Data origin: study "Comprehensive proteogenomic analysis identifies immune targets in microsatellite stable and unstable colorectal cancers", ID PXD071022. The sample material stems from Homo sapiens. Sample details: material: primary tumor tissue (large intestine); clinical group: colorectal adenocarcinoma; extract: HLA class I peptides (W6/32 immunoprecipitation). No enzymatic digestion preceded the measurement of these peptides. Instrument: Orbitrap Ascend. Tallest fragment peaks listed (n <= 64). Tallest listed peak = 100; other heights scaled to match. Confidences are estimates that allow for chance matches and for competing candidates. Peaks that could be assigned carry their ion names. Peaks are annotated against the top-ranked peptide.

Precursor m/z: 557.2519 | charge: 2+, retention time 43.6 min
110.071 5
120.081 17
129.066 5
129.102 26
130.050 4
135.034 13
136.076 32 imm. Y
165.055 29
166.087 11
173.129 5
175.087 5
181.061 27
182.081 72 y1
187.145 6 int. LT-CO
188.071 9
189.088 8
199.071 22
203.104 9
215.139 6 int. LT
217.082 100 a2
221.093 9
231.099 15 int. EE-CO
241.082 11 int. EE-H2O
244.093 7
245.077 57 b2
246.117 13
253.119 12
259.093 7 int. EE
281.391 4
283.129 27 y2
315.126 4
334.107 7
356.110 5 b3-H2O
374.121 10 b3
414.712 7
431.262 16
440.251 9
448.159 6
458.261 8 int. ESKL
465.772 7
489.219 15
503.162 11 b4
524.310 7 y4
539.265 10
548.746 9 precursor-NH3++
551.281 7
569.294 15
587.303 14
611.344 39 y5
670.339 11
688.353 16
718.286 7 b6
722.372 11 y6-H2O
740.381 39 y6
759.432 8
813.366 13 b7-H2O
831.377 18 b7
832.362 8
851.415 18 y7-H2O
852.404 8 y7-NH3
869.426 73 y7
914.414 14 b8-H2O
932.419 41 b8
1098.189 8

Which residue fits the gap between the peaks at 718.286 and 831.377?
The separation is 113.091, consistent with leucine or isoleucine (L/I) at residue mass 113.084.

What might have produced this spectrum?
DEEESKLTY
Estimated probability: 0.99

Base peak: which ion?
m/z 217.082 is identified as a2, representing the first 2 residues (DE), charge 1+, minus CO.